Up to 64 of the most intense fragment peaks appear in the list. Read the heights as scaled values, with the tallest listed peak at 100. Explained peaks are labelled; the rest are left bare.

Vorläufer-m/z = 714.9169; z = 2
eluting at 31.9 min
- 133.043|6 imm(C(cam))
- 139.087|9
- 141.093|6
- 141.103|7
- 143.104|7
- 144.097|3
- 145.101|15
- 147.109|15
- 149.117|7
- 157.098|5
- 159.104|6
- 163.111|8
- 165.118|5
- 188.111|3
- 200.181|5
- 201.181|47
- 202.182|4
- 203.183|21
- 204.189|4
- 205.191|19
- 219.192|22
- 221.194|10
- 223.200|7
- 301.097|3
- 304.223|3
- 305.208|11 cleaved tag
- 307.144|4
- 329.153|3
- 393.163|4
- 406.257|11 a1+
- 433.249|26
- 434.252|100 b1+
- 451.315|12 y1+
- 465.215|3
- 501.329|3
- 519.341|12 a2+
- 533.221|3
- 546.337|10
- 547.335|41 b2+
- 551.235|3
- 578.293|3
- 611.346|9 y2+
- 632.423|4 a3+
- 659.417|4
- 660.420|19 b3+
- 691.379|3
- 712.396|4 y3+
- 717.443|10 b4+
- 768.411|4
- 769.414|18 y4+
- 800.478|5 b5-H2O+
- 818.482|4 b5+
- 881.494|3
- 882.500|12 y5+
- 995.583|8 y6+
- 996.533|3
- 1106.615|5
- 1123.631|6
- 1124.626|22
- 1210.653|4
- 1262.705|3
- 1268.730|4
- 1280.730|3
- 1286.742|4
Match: (itraq8)-EILGTC(cam)K(itraq8) - fairly confident, 95%
Elemental formula: C48[13C]14H109N15[15N]2O18S
Calculated monoisotopic mass: 1427.8268 Da
Error: -5.3 ppm
Intensity explained: 44%
Bond coverage: 6 of 6
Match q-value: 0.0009
Neutral mass: 1427.819 Da
Stretches of unproven order: none

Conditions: Biological source: Capra hircus. Experimental condition: strain: Anhui white goat; material: ovary; itraq mix: prepubertal and pubertal ovaries. Cleaved with trypsin. What were the spectra measured on? Q Exactive HF.